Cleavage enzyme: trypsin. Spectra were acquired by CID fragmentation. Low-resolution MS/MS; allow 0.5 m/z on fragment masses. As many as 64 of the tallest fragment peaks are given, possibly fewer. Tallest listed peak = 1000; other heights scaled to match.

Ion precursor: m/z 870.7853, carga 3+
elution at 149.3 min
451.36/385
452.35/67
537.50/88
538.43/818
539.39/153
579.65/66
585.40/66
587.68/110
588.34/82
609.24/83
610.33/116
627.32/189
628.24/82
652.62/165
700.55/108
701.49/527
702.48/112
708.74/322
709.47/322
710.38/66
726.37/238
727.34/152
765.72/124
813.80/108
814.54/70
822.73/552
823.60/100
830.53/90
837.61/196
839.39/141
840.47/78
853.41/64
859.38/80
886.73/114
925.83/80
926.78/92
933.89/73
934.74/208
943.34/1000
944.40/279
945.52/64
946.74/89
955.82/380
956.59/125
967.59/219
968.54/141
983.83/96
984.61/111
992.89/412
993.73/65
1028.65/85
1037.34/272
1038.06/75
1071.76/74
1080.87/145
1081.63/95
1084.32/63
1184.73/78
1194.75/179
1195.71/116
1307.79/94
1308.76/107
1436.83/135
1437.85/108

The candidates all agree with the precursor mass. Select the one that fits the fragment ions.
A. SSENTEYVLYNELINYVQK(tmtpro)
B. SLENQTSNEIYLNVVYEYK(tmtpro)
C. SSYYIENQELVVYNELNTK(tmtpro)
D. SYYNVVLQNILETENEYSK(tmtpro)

D, peptide SYYNVVLQNILETENEYSK(tmtpro). Count of matched b and y ions: 3 for A, 4 for B, 3 for C and 22 for D.

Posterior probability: 99%
Ion assignments:
- y1, 451.36
- y1 13C, 452.35
- y6++, 537.50
- y2, 538.43
- y2 13C, 539.39
- b5-H2O, 609.24
- b5-NH3, 610.33
- b5, 627.32
- b5 13C, 628.24
- y8++, 652.62
- y3, 701.49
- y3 13C, 702.48
- y9++, 708.74
- b6, 726.37
- y10++, 765.72
- y11++, 822.73
- y4, 830.53
- b7, 839.39
- b7 13C, 840.47
- y12++, 886.73
- y13++, 943.34
- b16-H2O++, 946.74
- b16++, 955.82
- b8, 967.59
- b8 13C, 968.54
- y14++, 992.89
- b17++, 1037.34
- b18-H2O++, 1071.76
- b18++, 1080.87
- b10, 1194.75
- b10 13C, 1195.71
- b11, 1307.79
- b12, 1436.83
- b12 13C, 1437.85